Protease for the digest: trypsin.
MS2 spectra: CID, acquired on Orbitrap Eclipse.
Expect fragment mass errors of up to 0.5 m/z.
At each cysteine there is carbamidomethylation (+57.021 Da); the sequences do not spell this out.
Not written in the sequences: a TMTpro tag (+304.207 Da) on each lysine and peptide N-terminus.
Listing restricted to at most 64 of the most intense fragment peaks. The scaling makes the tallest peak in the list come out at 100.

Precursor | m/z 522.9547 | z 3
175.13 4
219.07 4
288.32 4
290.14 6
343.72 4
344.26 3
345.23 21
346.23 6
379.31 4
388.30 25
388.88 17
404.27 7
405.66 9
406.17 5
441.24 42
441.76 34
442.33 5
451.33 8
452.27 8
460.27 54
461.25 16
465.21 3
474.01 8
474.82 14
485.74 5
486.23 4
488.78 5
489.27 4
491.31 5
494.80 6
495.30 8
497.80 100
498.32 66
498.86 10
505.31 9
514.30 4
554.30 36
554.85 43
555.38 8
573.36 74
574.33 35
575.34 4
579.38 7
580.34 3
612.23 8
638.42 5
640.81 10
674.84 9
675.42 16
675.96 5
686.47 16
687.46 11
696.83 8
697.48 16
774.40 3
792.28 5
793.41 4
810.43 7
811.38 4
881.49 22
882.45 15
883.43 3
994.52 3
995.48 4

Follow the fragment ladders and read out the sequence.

Converting the precursor at m/z 522.9547 (3+) to neutral mass gives 1565.842 Da.

With water plus a proton (19.018) as the starting point, the y ladder from the C-terminus reads:
y1 175.13: +156.11 = R
y2 288.32: +113.19 = L/I
y3 345.23: +56.91 = G
y4 460.27: +115.04 = D
y5 573.36: +113.09 = L/I
y6 686.47: +113.11 = L/I
What is left from the last y ion to MH+: 880.38 = unidentified residues

b ions, from the N-terminus, starting at a proton (1.007):
b? 491.31: +490.30 = perhaps W, or A + D, or E + G, or S + V, after taking off the terminal +304.21 (order unknown)
b? 638.42: +147.11 = F
b? 810.43: +172.01 = perhaps A + T, or D + G (order unknown)
b? 881.49: +71.06 = A
b? 994.52: +113.03 = L/I

These singly charged ions give only part of the sequence: [490.30]F[172.01]ALLDGLR. L is written for L/I.

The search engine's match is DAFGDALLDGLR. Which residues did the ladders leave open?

Gap 490.30 -> (+304.21)-DA (490.271)
Gap 172.01 -> GD (172.048)
Whole peptide: calculated 1565.837 Da, measured 1565.842.

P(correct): 99%
Fragment assignments: y1 (175.13) | y2 (288.32) | y3 (345.23) | y4 (460.27) | y5 (573.36) | y6 (686.47) | y6^2 (343.72) | y7^2 (379.31) | y9^2 (465.21) | b2 (491.31) | b3 (638.42) | b5 (810.43) | b6 (881.49) | b6^2 (441.24) | b7 (994.52) | b7^2 (497.80) | b8^2 (554.30) | b9^2 (612.23) | b10^2 (640.81) | b11^2 (696.83) | b7-H2O^2 (488.78) | y4+i (461.25) | b5+i (811.38) | b6+i (882.45)